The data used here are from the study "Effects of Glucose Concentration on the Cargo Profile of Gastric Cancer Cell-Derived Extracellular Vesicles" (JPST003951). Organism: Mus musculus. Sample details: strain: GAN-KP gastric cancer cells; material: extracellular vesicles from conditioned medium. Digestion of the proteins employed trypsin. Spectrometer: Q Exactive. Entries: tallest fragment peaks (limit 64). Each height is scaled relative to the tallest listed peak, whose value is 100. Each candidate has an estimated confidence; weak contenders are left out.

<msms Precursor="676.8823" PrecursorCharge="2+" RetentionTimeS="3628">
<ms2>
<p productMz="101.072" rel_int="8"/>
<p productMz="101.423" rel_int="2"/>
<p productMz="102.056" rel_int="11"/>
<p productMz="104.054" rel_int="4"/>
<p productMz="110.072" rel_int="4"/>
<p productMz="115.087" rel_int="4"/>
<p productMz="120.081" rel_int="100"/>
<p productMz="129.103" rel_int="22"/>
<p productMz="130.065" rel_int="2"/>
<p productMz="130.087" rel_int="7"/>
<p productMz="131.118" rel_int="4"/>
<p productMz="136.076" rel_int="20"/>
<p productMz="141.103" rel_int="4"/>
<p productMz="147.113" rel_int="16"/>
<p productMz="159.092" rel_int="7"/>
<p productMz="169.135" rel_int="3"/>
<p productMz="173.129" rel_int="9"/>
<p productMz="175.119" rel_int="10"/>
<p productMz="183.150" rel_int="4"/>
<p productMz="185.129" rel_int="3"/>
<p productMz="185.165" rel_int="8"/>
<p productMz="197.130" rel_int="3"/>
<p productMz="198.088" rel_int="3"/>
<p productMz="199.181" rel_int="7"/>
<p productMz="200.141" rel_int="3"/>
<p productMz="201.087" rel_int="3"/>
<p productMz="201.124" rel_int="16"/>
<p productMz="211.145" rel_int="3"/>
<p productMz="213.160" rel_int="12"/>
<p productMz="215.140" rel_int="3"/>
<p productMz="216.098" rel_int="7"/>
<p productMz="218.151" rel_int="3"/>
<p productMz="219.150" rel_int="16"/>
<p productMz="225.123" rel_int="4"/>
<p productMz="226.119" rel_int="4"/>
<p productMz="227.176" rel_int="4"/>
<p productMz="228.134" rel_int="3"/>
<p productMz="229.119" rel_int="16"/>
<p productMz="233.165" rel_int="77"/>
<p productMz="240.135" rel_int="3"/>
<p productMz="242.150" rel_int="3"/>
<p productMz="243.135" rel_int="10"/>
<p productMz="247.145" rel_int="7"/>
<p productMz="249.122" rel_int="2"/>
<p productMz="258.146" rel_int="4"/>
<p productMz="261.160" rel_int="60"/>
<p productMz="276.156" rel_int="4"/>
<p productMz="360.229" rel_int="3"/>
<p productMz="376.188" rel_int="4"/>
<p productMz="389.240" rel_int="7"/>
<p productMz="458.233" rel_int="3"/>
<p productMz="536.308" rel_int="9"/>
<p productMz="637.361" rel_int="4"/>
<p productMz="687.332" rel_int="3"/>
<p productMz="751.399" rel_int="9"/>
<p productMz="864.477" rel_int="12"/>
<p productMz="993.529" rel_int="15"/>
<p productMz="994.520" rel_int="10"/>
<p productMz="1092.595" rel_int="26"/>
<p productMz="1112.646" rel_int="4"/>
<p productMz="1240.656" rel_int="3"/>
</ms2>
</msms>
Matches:
#1 IFVELNTFLEK - 0.99
Modified residues: none
Chemical formula: C65H101N13O18
Calculated monoisotopic mass: 1351.7388 Da
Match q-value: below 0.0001
From protein: Myoferlin (Myof, Q69ZN7)
Protein positions: 524-534
Precursor neutral mass: 1351.750 Da
Residues whose order the peaks leave open: I1-F2
Assignments:
102.056,imm(E)
120.081,imm(F)
129.103,y1-H2O+
130.087,y1-NH3+
147.113,y1+
198.088,internal NT-H2O
200.141,internal LN-CO
201.124,internal VE-CO
215.140,internal EL-CO
216.098,internal NT
219.150,internal FV-CO
225.123,internal EL-H2O
228.134,internal LN
229.119,internal VE
233.165,a2+
243.135,internal EL
247.145,internal FV
249.122,internal TF
258.146,y2-H2O+
261.160,b2+
276.156,y2+
360.229,b3+
376.188,internal FVE
389.240,y3+
536.308,y4+
637.361,y5+
751.399,y6+
864.477,y7+
993.529,y8+
1092.595,y9+